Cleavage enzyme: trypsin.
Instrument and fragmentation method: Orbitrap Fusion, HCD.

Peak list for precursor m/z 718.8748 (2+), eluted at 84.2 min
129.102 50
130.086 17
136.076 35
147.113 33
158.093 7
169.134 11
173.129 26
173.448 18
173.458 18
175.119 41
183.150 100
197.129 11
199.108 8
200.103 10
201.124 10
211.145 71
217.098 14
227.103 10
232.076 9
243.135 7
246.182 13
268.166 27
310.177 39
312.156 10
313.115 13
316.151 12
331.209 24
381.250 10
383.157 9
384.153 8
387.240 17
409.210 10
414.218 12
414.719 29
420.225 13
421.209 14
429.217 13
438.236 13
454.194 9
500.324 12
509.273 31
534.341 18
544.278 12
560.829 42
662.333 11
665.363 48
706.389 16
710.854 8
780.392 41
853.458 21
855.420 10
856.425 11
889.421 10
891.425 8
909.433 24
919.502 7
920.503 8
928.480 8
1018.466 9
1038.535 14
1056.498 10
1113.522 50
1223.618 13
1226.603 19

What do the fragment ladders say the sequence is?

With a charge of 2+, the precursor at m/z 718.8748 amounts to 1435.735 Da as a neutral molecule.

From the C-terminus, the y series, with water plus one proton (19.018) as its origin:
y1 147.113: +128.095 = K
y2 310.177: +163.064 = Y
y3 438.236: +128.059 = Q
y4 509.273: +71.037 = A
y 665.363: +156.090 = possibly R, or G + V
y 780.392: +115.029 = possibly D
y 909.433: +129.041 = E
y 1056.498: +147.065 = F
y 1113.522: +57.024 = G
y 1226.603: +113.081 = L/I
Beyond the last y ion, up to the whole peptide (MH+): 210.14 = possibly L/I + P

b-ion ladder, read starting at the N-terminus, from a single proton (1.007):
b2 211.145: +210.138 = possibly L/I + P
b4 381.250: +170.105 = possibly A + V, or G + L/I
b 928.480: +547.230 = unidentified residues

From these steps alone: (210.138 Da)LGFE(115.029 Da)(156.090 Da)AQYK. Leu and Ile weigh the same, so both are written L.

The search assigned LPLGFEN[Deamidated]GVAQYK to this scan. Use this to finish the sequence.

Gap 210.138 -> LP (210.137)
Gap 115.029 -> N[Deamidated] (115.027)
Gap 156.090 -> GV (156.090)
The peptide's calculated mass is 1435.735 Da.

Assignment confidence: very strong, 99%
Fragment assignments: 129.102 is y1-H2O, 130.086 is y1-NH3, 136.076 is imm Y, 147.113 is y1, 183.150 is a2, 200.103 is int(AQ), 211.145 is b2, 268.166 is int(PLG), 310.177 is y2, 381.250 is b4, 420.225 is y3-H2O, 421.209 is y3-NH3, 438.236 is y3, 509.273 is y4, 544.278 is int(PLGFE), 662.333 is y12++, 665.363 is y6, 780.392 is y7, 891.425 is y8-H2O, 909.433 is y8, 928.480 is b9, 1056.498 is y9, 1113.522 is y10, 1226.603 is y11